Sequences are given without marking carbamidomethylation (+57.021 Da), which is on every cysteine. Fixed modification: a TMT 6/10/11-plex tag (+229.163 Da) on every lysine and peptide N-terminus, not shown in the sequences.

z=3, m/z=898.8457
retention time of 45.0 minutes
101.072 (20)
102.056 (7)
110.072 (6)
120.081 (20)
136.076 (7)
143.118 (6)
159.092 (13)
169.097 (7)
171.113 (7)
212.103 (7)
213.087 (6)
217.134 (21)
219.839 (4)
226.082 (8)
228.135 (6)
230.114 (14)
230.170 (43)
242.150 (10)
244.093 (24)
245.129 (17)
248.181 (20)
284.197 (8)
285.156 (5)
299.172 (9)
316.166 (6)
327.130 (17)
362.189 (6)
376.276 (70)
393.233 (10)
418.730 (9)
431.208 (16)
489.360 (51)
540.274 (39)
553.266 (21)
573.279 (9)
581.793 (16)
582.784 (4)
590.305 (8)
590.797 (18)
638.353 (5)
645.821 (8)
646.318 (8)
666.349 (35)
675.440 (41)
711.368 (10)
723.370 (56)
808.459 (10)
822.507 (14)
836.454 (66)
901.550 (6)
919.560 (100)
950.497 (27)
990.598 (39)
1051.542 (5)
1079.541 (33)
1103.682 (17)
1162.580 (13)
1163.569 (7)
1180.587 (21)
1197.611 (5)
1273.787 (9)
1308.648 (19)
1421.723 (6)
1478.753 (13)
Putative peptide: YCIGLNETQLGIIAPFWLK [almost certain]
PTMs: only the fixed ones; Elemental formula: C122[13C]8H202N26[15N]2O31S; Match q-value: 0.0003; Species: Homo sapiens; Measured neutral mass: 2693.515 Da
Interpreted peaks: y5+ (919.56), y1+ (376.28), b5+ (836.45), b4+ (723.37), y2+ (489.36), tag ion (230.17), y3+ (675.44), y6+ (990.60), b3+ (666.35), b7+ (1079.54), b6+ (950.50), int. NE (244.09), b2+ (553.27), b8+ (1180.59), int. PF-CO (217.13), immonium Q (101.07), immonium F (120.08), b9+ (1308.65), int. PF (245.13), y7+ (1103.68), int. PFW (431.21), int. TQ (230.11), y4+ (822.51), b11+ (1478.75), immonium W (159.09), b8-H2O+ (1162.58), a5+ (808.46), int. QL (242.15), b1+ (393.23), y9+ (1273.79), int. QLG (299.17), int. NE-H2O (226.08), int. IGL (284.20), immonium E (102.06), int. IG (171.11), immonium Y (136.08), int. TQ-H2O (212.10), int. AP (169.10), b8-NH3+ (1163.57), int. IG-CO (143.12), b10+ (1421.72), int. APF (316.17), int. LN (228.14), int. GLN (285.16), a3+ (638.35), a7+ (1051.54)

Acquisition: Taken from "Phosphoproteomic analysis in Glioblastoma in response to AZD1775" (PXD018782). The sample was taken from Homo sapiens. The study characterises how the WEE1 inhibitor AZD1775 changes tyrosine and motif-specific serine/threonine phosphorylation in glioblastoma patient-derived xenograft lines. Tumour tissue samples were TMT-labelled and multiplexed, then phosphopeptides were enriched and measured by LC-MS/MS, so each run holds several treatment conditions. Protease used: trypsin. Fragmentation was done with HCD.